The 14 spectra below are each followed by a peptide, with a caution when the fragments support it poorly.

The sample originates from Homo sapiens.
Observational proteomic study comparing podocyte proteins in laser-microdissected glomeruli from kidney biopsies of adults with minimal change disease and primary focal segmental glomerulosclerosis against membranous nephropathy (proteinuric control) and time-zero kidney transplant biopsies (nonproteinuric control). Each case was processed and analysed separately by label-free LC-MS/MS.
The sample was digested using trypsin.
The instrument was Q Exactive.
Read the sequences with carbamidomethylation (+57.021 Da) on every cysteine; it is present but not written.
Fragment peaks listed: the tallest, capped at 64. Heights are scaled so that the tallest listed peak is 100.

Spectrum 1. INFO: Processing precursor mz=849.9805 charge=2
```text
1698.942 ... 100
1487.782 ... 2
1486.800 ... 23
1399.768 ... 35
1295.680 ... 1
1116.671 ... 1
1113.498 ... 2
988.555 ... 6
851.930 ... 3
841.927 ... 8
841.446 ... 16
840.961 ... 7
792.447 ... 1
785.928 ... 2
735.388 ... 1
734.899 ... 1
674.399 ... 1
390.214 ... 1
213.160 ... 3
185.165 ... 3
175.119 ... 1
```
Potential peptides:
1. VLSPADKTNVK[+14.0157]AAWGK	40%
Matched peaks:
185.165: a2
213.160: b2
390.214: y3
674.399: y6
734.899: y14-H2O²⁺
735.388: y14-NH3²⁺
988.555: y9
1399.768: y13
1486.800: y14
1698.942: precursor

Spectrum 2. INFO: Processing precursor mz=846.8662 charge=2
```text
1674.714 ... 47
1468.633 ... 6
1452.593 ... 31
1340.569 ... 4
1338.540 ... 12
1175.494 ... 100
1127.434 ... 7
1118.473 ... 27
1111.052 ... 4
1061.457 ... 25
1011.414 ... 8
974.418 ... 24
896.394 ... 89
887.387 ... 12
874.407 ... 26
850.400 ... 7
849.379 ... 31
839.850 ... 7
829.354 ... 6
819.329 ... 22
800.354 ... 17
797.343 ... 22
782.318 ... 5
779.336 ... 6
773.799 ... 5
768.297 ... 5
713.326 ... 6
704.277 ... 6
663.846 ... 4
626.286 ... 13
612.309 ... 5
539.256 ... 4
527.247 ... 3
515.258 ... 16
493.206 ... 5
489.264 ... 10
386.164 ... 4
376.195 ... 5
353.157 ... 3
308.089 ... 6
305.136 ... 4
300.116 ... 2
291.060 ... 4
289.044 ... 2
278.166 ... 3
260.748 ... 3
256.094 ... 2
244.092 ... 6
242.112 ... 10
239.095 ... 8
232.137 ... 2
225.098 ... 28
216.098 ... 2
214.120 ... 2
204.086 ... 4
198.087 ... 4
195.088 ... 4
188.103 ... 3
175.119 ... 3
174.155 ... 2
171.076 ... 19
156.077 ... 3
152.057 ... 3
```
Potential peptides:
1. HSQTIDDPQCPSGTK and a sodium ion in place of a proton (+21.982 Da), position not fixed by the fragments	40%
Matched peaks:
225.098: b2
353.157: b3
489.264: y5
773.799: b14²⁺
819.329: b7
874.407: y8
1011.414: y9
1340.569: y12
1468.633: y13

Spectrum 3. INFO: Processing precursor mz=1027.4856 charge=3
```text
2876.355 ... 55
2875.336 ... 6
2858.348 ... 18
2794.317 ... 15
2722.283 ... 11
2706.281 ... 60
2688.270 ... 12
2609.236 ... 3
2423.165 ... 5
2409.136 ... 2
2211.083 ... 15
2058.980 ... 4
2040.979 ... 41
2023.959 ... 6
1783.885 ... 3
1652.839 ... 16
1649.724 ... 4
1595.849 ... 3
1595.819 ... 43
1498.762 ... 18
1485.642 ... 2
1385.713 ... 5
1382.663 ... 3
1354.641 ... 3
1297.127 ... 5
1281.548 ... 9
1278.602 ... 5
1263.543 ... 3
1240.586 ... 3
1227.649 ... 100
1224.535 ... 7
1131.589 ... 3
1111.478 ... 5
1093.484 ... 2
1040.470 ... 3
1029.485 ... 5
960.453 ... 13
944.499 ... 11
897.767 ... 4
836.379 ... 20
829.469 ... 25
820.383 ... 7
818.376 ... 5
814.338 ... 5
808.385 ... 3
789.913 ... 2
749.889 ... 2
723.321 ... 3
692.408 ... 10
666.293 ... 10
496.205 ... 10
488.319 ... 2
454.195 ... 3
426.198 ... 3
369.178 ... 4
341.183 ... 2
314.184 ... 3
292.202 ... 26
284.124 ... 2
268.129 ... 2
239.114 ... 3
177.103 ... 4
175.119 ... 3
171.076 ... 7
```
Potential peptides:
1. GFP[+15.9949]GP[+15.9949]P[+15.9949]GPDGLP[+15.9949]GSMGPP[+15.9949]GTPSVDHGFLVTR	70%
Matched peaks:
171.076: P[+15.9949]G internal
175.119: y1
177.103: a2
268.129: P[+15.9949]GP internal
284.124: P[+15.9949]GP[+15.9949] internal
341.183: GLP[+15.9949]G internal
369.178: PP[+15.9949]GT internal
454.195: P[+15.9949]GP[+15.9949]P[+15.9949]G internal
488.319: y4
496.205: P[+15.9949]P[+15.9949]GPD internal
692.408: y6
749.889: y14²⁺
829.469: y7
944.499: y8
1040.470: b11
1227.649: y11
1240.586: y25²⁺
1297.127: y26²⁺
1385.713: y13
1485.642: b16
1498.762: y14
1595.819: y15
1652.839: y16
1783.885: y17
2023.959: y20-NH3
2040.979: y20
2211.083: y22
2423.165: y24
2688.270: y27-H2O
2706.281: y27
2858.348: y29-H2O
2876.355: y29

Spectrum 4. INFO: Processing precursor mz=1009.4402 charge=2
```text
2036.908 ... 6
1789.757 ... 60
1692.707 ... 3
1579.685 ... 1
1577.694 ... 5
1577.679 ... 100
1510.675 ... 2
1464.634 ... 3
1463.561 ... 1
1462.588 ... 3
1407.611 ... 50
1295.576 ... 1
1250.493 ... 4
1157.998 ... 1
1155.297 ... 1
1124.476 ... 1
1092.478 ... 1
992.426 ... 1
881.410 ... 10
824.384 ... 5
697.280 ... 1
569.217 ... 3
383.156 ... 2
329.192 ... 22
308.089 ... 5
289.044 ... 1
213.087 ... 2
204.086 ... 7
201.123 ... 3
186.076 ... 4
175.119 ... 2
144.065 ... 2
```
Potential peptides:
1. DIPDP[+15.9949]GP[+15.9949]P[+15.9949]GDQGP[+15.9949]P[+15.9949]GPDGPR	35%
2. DIPDP[+15.9949]GP[+15.9949]P[+15.9949]GDQGPP[+15.9949]GP[+15.9949]DGPR	35%
Matched peaks (top candidate):
175.119: y1
201.123: a2
213.087: PD internal
329.192: y3
383.156: PDP[+15.9949]G internal
569.217: P[+15.9949]GP[+15.9949]P[+15.9949]GD internal
824.384: y8
881.410: y9
1407.611: y14
1464.634: y15
1577.679: y16
1692.707: y17
1789.757: y18

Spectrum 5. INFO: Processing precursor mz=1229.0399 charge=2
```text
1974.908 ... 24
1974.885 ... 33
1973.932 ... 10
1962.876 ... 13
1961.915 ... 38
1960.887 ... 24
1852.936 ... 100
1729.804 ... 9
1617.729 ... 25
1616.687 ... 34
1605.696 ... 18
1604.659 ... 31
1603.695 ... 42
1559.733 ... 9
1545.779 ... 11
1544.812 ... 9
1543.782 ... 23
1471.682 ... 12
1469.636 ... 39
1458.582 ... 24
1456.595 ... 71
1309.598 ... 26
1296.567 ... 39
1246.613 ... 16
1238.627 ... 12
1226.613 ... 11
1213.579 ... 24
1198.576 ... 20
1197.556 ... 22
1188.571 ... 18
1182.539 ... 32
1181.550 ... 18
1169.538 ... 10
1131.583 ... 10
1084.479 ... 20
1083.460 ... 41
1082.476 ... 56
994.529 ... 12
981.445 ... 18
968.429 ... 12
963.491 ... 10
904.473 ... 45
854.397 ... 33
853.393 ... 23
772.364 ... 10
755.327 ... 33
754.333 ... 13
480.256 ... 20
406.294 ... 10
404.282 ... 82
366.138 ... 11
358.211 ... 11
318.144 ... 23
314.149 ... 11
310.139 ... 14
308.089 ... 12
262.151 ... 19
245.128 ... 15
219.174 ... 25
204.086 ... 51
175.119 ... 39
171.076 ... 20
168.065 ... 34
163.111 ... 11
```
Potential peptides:
1. FTTM[+15.9949]PFLFCN[+0.9840]VNDVCNFASR	50%
2. FTTM[+15.9949]PFLFCNVN[+0.9840]DVCNFASR	45%
Matched peaks (top candidate):
175.119: y1
245.128: y2-NH3
262.151: y2
358.211: PFL internal
480.256: y4
754.333: y6
853.393: y7
854.397: b7
968.429: y8
1082.476: y9
1181.550: y10
1296.567: y11
1456.595: y12
1604.659: b13
1960.887: y16

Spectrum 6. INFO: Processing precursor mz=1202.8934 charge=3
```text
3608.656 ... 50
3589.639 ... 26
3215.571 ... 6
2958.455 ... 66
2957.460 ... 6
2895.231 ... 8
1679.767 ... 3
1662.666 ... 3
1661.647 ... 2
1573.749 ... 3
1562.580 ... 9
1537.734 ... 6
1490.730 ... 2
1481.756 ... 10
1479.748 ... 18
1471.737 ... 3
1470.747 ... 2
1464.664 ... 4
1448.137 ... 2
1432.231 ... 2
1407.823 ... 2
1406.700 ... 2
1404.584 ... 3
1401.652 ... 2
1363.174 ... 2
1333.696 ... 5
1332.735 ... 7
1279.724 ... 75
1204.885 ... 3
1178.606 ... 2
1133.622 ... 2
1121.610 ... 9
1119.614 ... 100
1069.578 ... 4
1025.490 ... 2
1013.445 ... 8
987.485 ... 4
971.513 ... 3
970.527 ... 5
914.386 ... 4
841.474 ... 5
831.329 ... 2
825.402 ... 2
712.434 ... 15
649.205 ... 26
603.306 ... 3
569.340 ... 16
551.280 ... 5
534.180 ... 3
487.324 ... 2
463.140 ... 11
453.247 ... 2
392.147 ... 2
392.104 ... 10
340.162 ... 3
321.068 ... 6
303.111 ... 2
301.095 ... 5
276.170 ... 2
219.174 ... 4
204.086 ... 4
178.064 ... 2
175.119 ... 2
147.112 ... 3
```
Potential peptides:
1. CCAAADPHECYAK[+27.9949]VFDEFKPLVEEPQNLIK	80%
Matched peaks:
147.112: y1
276.170: FK internal
303.111: CAA internal
321.068: b2
340.162: PQN internal
392.104: b3
392.147: FDE internal
453.247: PQNL internal
463.140: b4
487.324: y4
534.180: b5
649.205: b6
712.434: y6
831.329: b14²⁺
841.474: y7
970.527: y8
1069.578: y9
1279.724: y11
1407.823: y12
1448.137: b24²⁺
1470.747: y24-H2O²⁺
1479.748: y24²⁺
1562.580: b13
1661.647: b14
2895.231: b24
2958.455: y24
3215.571: y27

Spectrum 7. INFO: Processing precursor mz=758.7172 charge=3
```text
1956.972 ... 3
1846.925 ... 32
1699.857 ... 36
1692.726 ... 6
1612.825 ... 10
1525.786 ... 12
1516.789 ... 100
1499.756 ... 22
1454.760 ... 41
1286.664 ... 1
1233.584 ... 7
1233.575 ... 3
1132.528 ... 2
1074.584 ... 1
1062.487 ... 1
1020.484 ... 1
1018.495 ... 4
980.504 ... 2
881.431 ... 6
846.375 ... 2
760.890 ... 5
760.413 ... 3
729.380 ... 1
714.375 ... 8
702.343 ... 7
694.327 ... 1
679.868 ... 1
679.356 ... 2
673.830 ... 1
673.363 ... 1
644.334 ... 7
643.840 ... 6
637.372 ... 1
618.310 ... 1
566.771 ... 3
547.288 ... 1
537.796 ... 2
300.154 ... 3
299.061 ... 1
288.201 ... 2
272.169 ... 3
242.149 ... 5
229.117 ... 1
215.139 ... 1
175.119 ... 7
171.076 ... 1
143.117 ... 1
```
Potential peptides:
1. ADLQFSSAPAPDTLK[+14.0157]ESQAQR	60%
2. ADLQFSSAPAPDTLKE[+14.0157]SQAQR	20%
Matched peaks (top candidate):
175.119: y1
215.139: TL internal
229.117: DL internal
242.149: LQ internal
300.154: b3
537.796: y9²⁺
643.840: y11²⁺
679.356: y12²⁺
1074.584: y9
1286.664: y11
1454.760: y13
1525.786: y14
1612.825: y15
1699.857: y16
1846.925: y17
1956.972: y18-H2O

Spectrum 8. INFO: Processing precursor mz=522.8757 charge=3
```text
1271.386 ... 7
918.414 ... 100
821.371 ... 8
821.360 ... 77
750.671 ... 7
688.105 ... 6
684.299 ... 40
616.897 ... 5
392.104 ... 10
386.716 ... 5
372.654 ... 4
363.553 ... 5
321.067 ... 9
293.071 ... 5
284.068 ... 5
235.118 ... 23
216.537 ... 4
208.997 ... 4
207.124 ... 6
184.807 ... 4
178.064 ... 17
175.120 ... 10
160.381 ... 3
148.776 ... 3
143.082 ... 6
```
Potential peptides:
1. CCAAADPHE[+14.0157]CYAK	30%
2. CCAAADPHECYAK[+14.0157]	10%
Matched peaks (top candidate):
143.082: AA internal
207.124: PH-CO internal
235.118: PH internal
293.071: a2
321.067: b2
392.104: b3
684.299: y5
821.360: y6
918.414: y7

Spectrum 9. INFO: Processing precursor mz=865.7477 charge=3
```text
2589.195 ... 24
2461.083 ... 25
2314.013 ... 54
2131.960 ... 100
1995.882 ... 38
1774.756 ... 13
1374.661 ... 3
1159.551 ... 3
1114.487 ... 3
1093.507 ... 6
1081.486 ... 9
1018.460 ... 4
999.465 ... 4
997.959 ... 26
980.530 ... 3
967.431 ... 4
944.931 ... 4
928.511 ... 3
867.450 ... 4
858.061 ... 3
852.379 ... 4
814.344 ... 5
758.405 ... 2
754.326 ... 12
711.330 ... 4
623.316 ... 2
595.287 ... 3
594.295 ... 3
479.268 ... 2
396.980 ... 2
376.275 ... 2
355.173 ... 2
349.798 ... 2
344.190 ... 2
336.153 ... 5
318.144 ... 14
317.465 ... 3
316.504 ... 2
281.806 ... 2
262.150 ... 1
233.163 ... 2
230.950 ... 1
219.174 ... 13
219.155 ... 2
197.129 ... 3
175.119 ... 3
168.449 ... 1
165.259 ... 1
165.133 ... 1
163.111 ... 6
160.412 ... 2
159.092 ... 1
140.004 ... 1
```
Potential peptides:
1. K[+28.0313]FSTMPFLFCNINNVCNFASR	20%
2. [+28.0313]-KFSTMPFLFCNINNVCNFASR	15%
Matched peaks (top candidate):
175.119: y1
262.150: y2
594.295: y5
623.316: b5
754.326: y6
867.450: b7
967.431: y8
980.530: b8
1081.486: y9

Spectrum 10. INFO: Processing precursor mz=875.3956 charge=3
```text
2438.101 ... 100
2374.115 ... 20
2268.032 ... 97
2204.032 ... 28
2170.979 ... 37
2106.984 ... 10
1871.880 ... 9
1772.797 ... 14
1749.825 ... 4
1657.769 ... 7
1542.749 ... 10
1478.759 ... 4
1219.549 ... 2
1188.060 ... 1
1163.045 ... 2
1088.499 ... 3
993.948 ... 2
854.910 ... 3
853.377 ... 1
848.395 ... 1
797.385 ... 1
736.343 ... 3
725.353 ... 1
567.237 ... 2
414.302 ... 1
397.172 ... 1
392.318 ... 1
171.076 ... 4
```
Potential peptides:
1. GEP[+15.9949]GPP[+15.9949]ADVDDCPRIP[+15.9949]GLP[+15.9949]GAP[+15.9949]GM[+15.9949]R	10%
2. GEP[+15.9949]GP[+15.9949]PADVDDCPRIP[+15.9949]GLP[+15.9949]GAP[+15.9949]GM[+15.9949]R	10%
3. GEP[+15.9949]GPP[+15.9949]ADVDDCP[+15.9949]RIP[+15.9949]GLP[+15.9949]GAP[+15.9949]GMR	5%
4. GEP[+15.9949]GP[+15.9949]PADVDDCP[+15.9949]RIP[+15.9949]GLP[+15.9949]GAP[+15.9949]GMR	5%
Matched peaks (top candidate):
171.076: P[+15.9949]G internal
397.172: EP[+15.9949]GP internal
567.237: b6
993.948: y18²⁺
1163.045: y22²⁺
1219.549: y23²⁺
1542.749: y14
1657.769: y15
1772.797: y16
1871.880: y17
2106.984: y20-CH4SO
2170.979: y20
2204.032: y21-CH4SO
2268.032: y21
2374.115: y23-CH4SO
2438.101: y23

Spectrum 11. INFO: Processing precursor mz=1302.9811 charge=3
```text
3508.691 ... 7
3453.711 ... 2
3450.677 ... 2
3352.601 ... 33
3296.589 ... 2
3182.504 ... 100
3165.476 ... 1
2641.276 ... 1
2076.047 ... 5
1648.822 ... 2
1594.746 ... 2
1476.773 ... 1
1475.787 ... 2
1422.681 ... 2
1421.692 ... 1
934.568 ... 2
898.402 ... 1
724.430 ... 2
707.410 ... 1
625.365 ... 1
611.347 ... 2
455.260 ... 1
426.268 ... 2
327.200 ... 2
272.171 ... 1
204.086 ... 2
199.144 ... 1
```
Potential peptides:
1. VVAQGVGIPEDSIFTMADRGECVPGEQ[+0.9840]EPEPILIPR	50%
2. VVAQGVGIPEDSIFTMADRGECVPGEQEPEPILIPR picked at isotope +1	30%
Matched peaks (top candidate):
199.144: b2
272.171: y2
455.260: b5
611.347: b7
707.410: b8-NH3
724.430: b8
934.568: y8
1421.692: y25²⁺
1422.681: b27²⁺
1475.787: y13
1648.822: y29²⁺
3165.476: y28-H2O
3296.589: y29

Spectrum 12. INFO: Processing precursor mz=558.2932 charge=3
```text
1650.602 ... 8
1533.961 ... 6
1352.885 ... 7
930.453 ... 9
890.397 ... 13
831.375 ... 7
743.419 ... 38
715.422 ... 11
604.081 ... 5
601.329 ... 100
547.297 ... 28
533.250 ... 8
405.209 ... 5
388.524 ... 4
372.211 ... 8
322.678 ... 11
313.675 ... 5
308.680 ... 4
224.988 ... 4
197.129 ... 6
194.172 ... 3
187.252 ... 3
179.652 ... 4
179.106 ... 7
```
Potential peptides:
1. GR[+28.0313]GFTPVVDDPVTER	35%
Matched peaks:
197.129: PV internal
313.675: b6-H2O²⁺
322.678: b6²⁺
372.211: b7²⁺
405.209: y3
547.297: b5
601.329: y5
715.422: a7
743.419: b7
831.375: y7
930.453: y8

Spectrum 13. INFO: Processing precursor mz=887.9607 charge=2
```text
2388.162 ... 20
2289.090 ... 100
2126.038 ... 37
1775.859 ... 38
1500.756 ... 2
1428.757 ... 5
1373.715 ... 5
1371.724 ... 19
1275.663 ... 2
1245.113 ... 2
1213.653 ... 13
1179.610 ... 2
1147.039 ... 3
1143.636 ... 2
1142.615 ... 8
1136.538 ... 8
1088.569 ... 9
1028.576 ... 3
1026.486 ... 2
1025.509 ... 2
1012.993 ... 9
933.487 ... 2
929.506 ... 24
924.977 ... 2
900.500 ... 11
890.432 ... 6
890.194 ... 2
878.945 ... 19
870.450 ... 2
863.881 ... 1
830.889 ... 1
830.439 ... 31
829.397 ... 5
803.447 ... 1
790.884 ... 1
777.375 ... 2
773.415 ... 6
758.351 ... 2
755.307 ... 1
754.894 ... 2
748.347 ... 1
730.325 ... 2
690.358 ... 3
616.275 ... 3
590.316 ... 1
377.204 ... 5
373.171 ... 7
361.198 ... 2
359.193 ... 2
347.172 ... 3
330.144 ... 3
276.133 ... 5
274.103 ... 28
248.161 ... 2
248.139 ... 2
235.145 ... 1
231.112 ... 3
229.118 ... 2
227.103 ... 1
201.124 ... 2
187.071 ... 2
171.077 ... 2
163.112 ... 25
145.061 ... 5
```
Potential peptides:
1. QFASQANVVGPWIQ[+0.9840]TK	99%
Theoretical neutral mass: 1773.9050 Da
Bonds covered: 10 of 15
Matched peaks:
248.139: a2
248.161: y2
276.133: b2
330.144: b3-NH3
347.172: b3
359.193: y3-H2O
377.204: y3
616.275: b6-NH3
730.325: b7-NH3
773.415: y6
830.439: y7
878.945: precursor-H2O²⁺
929.506: y8
1028.576: y9
1142.615: y10
1213.653: y11
1428.757: y13

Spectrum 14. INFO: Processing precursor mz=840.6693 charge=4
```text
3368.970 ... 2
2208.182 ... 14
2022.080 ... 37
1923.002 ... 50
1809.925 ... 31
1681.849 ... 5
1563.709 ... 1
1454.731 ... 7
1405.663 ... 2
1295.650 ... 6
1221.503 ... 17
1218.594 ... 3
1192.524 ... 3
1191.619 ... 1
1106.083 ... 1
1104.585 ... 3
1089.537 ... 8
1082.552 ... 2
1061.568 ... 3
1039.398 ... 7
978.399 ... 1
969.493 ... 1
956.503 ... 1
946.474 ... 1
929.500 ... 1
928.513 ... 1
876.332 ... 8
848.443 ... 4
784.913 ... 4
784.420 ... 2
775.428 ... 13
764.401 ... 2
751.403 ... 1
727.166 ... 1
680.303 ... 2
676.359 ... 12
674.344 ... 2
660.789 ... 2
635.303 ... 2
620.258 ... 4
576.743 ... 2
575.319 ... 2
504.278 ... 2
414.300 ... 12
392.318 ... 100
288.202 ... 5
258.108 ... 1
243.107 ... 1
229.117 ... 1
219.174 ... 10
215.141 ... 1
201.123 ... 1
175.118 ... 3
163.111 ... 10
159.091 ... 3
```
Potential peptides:
1. RM[+15.9949]PCAEDYLSVVLNQLCVLHEK[+14.0157]TPVSDR	25%
2. RM[+15.9949]PCAEDYLSVVLNQLCVLHE[+14.0157]KTPVSDR	10%
Matched peaks (top candidate):
175.118: y1
201.123: LS internal
243.107: NQ internal
576.743: b9²⁺
620.258: b10²⁺
660.789: b11-H2O²⁺
674.344: y6
784.420: y13²⁺
848.443: y14²⁺
876.332: b7
1039.398: b8
1082.552: y9
1104.585: y19²⁺
1221.503: b10-H2O
1454.731: y12
1809.925: y15
1923.002: y16
2022.080: y17
2208.182: y19